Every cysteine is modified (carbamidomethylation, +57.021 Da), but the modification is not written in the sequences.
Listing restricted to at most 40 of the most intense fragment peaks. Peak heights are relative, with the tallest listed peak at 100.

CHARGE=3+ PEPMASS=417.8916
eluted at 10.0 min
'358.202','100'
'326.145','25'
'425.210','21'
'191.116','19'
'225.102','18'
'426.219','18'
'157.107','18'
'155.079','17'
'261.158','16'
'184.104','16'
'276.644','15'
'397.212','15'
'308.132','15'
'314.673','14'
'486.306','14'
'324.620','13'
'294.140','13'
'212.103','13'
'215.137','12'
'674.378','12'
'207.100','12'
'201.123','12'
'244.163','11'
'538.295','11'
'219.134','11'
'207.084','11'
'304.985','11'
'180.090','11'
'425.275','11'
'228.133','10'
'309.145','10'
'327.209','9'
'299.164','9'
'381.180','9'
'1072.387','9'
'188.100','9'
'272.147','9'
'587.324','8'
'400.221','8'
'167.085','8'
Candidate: HSTVLENLPNK (99%)
Calculated monoisotopic mass: 1250.6619 Da | Share of listed intensity explained: 36% | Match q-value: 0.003 | Neutral mass: 1250.653 Da | Residues the ladder does not order: H1-S2, E6-L8, N10-K11
Peak assignments: {"261.158": "y_2+", "358.202": "y_3+", "225.102": "b_2+", "326.145": "b_3+", "425.210": "b_4+", "538.295": "b_5+", "207.084": "b_2-H2O+", "308.132": "b_3-H2O+"}

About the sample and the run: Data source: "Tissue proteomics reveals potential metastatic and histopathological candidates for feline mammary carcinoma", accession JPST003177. The peptides come from proteins digested with trypsin.